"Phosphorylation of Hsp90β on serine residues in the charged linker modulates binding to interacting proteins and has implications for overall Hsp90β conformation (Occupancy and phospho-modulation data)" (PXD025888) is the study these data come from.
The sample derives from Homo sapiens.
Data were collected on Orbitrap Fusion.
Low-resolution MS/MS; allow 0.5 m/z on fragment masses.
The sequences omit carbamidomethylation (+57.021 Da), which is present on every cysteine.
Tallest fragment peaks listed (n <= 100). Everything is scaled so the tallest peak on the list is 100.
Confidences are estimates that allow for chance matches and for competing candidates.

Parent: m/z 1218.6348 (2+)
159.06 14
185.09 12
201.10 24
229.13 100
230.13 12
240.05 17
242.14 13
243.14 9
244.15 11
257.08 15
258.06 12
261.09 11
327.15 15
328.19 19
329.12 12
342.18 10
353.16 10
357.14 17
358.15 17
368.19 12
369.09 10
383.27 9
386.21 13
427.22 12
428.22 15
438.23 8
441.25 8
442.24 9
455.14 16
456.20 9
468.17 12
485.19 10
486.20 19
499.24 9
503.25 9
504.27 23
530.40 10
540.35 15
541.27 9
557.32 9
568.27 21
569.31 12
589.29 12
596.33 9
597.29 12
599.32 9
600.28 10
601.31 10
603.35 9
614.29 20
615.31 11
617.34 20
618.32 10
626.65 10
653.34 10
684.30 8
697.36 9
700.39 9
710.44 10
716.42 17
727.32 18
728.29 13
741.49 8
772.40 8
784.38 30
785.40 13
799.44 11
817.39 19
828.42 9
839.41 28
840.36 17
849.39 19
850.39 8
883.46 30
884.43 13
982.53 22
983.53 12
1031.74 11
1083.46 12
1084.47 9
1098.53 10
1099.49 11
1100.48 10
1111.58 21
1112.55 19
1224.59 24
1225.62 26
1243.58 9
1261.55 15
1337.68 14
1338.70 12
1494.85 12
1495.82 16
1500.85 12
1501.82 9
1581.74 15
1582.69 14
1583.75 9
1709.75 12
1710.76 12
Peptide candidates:
- DLEQQLQDELLEVVSELQTAK[Label:13C(6)15N(2)] 0.99
Formula: C98[13C]6H174N24[15N]2O40
Theoretical neutral mass: 2435.2523 Da
Explained intensity: 40%
Backbone bonds with an ion: 16 of 20
Measured neutral mass: 2435.255 Da
Fragment annotation: 201.10 [a2], 229.13 [b2], 327.15 [y3], 358.15 [b3], 438.23 [y4-NH3], 455.14 [y4], 468.17 [b4-H2O], 486.20 [b4], 568.27 [y5], 596.33 [b5-H2O], 597.29 [b5-NH3], 614.29 [b5], 697.36 [y6], 727.32 [b6], 784.38 [y7], 785.40 [y7 M+1], 883.46 [y8], 884.43 [y8 M+1], 982.53 [y9], 983.53 [y9 M+1], 1099.49 [b9], 1111.58 [y10], 1112.55 [y10 M+1], 1224.59 [y11], 1337.68 [y12], 1338.70 [y12 M+1], 1581.74 [y14], 1582.69 [y14 M+1], 1709.75 [y15], 1710.76 [y15 M+1]